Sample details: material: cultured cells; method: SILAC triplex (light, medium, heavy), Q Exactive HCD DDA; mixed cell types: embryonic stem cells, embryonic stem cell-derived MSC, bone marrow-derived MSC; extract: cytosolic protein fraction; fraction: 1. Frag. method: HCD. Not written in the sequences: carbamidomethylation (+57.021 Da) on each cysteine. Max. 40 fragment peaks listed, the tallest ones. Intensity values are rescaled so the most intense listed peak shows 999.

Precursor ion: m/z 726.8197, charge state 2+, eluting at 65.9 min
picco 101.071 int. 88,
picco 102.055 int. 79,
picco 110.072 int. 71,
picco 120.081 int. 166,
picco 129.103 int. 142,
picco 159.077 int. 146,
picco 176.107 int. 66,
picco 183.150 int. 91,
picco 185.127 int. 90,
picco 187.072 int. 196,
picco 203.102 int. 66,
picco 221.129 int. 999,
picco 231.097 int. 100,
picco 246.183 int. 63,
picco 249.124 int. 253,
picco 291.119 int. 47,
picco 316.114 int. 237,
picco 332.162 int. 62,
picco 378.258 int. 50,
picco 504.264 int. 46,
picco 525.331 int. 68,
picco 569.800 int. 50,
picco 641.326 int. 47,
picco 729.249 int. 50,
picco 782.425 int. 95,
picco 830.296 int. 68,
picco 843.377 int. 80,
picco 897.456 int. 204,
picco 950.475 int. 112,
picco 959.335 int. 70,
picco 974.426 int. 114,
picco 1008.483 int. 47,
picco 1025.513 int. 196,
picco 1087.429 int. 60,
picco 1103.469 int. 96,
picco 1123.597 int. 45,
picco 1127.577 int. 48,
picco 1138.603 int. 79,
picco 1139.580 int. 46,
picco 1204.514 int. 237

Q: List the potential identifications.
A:
1. TFTEMDSHEEKV - 99%

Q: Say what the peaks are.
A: {"y2": 246.183, "y4": 504.264, "y5": 641.326, "y8": 974.426, "y9": 1103.469, "y10": 1204.514, "b2": 249.124, "b3-H2O": 332.162, "a2": 221.129, "int TE-CO": 203.102, "int TE": 231.097, "imm(E)": 102.055, "imm(H)": 110.072, "imm(F)": 120.081}

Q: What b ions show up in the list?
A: b2.